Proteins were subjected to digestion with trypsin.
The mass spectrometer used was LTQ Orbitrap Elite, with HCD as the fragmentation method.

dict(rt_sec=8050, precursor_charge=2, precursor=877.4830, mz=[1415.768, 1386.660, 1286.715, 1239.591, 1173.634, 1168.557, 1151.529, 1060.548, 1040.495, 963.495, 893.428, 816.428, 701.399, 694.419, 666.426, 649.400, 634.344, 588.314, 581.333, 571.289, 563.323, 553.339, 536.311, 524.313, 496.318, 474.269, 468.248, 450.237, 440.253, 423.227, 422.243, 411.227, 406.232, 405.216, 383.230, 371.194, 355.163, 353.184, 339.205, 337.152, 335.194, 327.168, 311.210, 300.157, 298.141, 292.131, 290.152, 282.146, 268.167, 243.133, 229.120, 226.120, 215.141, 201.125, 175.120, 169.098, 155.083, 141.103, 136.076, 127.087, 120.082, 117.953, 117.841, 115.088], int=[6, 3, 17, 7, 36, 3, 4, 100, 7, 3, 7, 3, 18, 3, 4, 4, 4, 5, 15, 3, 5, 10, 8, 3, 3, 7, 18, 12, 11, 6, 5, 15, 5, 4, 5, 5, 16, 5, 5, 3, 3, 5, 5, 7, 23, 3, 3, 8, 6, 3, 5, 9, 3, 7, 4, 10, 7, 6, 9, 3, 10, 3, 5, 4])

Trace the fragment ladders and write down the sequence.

A neutral mass of 1752.951 Da follows from the precursor at m/z 877.4830 with charge 2+.

With water plus a proton (19.018) as the starting point, the y ladder from the C-terminus reads:
y1 175.120: +156.102 = R
y? 474.269: +299.149 = maybe L/I + W; order not shown
y? 588.314: +114.045 = N
y? 701.399: +113.085 = L/I
y? 816.428: +115.029 = D
y? 963.495: +147.067 = F
y? 1060.548: +97.053 = P
y? 1173.634: +113.086 = L/I
y? 1286.715: +113.081 = L/I
y? 1415.768: +129.053 = E
The gap from the last y ion to the whole peptide (MH+) is 338.19, which corresponds to a stretch of undetermined residues

b series from the N-terminal end, starting value H+ (1.007):
b? 268.167: +267.160 = a stretch of undetermined residues
b? 339.205: +71.038 = A
b? 468.248: +129.043 = E
b? 581.333: +113.085 = L/I
b? 694.419: +113.086 = L/I

What the steps support is [267.160]AELLPFDLN[299.149]R; they leave the rest open. L is written for L/I.

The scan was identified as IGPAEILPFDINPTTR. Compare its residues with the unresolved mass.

267.160 = IGP (calculated 267.158)
299.149 = PTT (calculated 299.148)
Calculated mass 1752.941 Da; observed 1752.951 Da.

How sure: high
Labelled peaks:
y1 175.120
y4 474.269
y5 588.314
y6 701.399
y7 816.428
y8 963.495
y9 1060.548
y10 1173.634
y11 1286.715
y12 1415.768
b3 268.167
b4 339.205
b5 468.248
b6 581.333
b7 694.419
y5-NH3 571.289
b5-H2O 450.237
b6-H2O 563.323
a4 311.210
a5 440.253
a6 553.339
a7 666.426
GP-CO internal 127.087
PA-CO internal 141.103
GP internal 155.083
PA internal 169.098
DI-CO internal 201.125
GPA internal 226.120
DI internal 229.120
PTT-H2O internal 282.146
PAE internal 298.141
PTT internal 300.157
GPAE internal 355.163
PAEI internal 411.227
PAEIL internal 524.313
immonium F 120.082